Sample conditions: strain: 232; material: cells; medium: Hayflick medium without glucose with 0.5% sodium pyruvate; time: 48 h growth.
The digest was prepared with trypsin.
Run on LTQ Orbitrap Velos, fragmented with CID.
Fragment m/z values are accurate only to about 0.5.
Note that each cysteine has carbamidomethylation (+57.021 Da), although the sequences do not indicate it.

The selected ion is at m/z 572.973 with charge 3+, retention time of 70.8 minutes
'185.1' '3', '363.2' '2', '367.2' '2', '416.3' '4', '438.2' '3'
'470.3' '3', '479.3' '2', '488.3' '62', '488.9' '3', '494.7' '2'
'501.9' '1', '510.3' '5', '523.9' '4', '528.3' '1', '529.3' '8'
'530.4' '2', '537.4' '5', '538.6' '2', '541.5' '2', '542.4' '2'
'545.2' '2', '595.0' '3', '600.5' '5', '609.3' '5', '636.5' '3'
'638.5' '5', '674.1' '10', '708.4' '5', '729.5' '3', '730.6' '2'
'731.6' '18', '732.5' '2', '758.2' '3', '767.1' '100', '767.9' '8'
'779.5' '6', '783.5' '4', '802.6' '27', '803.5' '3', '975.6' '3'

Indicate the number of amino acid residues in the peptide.
Residues: 15.

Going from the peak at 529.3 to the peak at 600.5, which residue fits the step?
Gap 71.2: alanine (A), residue mass 71.0.

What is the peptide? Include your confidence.
* IAADANRFEEAIQIR (0.99)

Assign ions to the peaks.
[(416.3, "y3"), (529.3, "y4"), (600.5, "y5"), (729.5, "y6"), (638.5, "y10^2"), (674.1, "y11^2"), (731.6, "y12^2"), (488.3, "y12^3"), (767.1, "y13^2"), (802.6, "y14^2"), (185.1, "b2"), (595.0, "b11^2"), (530.4, "y4 isotope"), (730.6, "y6 isotope")]